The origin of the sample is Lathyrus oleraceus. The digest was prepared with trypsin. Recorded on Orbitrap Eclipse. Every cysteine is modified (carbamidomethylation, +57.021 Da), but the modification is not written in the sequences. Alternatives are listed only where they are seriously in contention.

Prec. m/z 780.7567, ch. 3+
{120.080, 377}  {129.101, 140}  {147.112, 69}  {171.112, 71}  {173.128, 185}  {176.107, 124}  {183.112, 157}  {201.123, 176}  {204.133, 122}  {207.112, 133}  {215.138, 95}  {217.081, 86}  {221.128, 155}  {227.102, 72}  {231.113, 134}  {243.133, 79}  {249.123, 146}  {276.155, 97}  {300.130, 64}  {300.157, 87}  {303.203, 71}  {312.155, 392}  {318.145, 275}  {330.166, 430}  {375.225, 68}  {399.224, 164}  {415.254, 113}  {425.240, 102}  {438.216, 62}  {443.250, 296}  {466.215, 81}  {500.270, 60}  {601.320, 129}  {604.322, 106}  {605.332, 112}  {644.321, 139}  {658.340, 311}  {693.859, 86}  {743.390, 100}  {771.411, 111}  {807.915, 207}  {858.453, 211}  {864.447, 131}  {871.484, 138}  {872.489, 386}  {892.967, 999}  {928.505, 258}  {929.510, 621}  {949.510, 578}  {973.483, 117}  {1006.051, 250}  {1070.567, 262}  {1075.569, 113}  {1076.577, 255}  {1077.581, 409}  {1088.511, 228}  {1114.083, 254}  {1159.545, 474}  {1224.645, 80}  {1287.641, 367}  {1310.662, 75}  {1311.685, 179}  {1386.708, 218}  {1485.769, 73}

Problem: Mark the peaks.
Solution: 129.101: y1-H2O+ | 147.112: y1+ | 171.112: int(IG) | 173.128: a2+ | 183.112: b2-H2O+ | 201.123: b2+ | 215.138: int(EL-CO) | 217.081: int(SE) | 227.102: int(PE) | 243.133: int(EL) | 276.155: y2+ | 300.157: int(GIE) | 312.155: b3-H2O+ | 330.166: b3+ | 375.225: y3+ | 399.224: int(GIEV) | 415.254: a4+ | 425.240: b4-H2O+ | 443.250: b4+ | 601.320: y5+ | 644.321: y12++ | 658.340: y6+ | 693.859: y13++ | 743.390: y14++ | 807.915: y15++ | 858.453: y8+ | 864.447: y16++ | 892.967: y17++ | 949.510: y18++ | 973.483: y9+ | 1006.051: y19++ | 1070.567: y20++ | 1088.511: y10+ | 1114.083: y21++ | 1159.545: y11+ | 1287.641: y12+ | 1386.708: y13+ | 1485.769: y14+

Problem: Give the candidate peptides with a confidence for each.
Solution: LSELIGIEVVKADDSIGPEVEK (0.99)

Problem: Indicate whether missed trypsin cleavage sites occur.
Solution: The enzyme failed to cut after K11, giving a count of 1.

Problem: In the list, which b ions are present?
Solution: b2, b3 and b4.

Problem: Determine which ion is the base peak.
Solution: You are looking at y17++ at m/z 892.967, which corresponds to the last 17 residues (GIEVVKADDSIGPEVEK), charge 2+.